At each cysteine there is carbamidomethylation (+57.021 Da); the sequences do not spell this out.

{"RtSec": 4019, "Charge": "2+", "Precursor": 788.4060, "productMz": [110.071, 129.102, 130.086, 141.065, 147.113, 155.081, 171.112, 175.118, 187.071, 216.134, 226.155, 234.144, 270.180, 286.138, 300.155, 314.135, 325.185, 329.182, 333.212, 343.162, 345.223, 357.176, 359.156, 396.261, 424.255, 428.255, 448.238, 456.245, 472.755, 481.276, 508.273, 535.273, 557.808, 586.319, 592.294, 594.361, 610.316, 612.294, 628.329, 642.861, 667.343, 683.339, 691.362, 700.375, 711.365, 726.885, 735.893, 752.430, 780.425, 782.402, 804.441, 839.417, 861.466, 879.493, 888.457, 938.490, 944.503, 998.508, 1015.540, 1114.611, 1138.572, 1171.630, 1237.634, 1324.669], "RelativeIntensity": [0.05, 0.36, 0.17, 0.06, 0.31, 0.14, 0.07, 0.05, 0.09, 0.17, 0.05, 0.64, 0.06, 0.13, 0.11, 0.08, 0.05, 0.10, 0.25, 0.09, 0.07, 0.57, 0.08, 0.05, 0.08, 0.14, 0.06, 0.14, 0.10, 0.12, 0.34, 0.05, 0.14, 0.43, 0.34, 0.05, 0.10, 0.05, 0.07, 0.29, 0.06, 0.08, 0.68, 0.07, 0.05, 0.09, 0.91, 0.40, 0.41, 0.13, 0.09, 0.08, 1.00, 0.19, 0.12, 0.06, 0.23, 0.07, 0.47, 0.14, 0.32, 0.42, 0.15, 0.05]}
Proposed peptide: no peptide assigned

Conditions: Sample from Mus musculus. Conditions of this sample: genotype: wild type. Cleavage enzyme: trypsin. Data were collected with HCD fragmentation on Q Exactive Plus.